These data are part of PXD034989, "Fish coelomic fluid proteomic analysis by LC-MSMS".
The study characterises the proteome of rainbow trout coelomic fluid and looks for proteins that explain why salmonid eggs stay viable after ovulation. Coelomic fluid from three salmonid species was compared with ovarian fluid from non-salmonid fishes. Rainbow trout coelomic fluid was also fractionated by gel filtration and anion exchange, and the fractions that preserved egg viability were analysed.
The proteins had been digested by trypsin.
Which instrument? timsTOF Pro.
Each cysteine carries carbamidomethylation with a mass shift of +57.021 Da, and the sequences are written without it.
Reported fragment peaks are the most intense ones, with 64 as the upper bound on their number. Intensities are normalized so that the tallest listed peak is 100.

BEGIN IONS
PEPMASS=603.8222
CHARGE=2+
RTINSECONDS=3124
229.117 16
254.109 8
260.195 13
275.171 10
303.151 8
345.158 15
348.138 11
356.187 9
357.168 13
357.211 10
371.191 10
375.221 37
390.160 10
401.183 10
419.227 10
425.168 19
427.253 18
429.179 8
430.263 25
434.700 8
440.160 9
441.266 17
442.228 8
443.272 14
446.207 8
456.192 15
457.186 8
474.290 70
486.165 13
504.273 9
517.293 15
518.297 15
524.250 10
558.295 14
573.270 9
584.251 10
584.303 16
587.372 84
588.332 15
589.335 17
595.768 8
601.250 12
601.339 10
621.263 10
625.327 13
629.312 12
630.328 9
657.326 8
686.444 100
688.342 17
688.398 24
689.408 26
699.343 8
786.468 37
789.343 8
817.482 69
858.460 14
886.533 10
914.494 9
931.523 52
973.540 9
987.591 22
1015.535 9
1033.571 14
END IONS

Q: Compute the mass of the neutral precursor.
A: Neutral mass = 2 × (m/z − 1.00728) = 1205.630 Da.

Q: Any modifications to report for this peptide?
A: No modifications to list.

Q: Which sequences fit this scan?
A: {"SSTNMVIVDIK": "almost certain"}

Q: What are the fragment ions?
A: 229.117 = internal-DI, 260.195 = y2, 345.158 = internal-NMV, 357.211 = y3-H2O, 375.221 = y3, 390.160 = b4, 427.253 = internal-VIVD, 441.266 = internal-IVDI, 446.207 = internal-TNMV, 474.290 = y4, 587.372 = y5, 686.444 = y6, 817.482 = y7, 914.494 = y8-NH3, 931.523 = y8, 1015.535 = y9-NH3

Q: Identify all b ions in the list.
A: b4.

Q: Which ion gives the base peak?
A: m/z 686.444 is assigned as y6, that is, the last 6 residues (VIVDIK), charge 1+.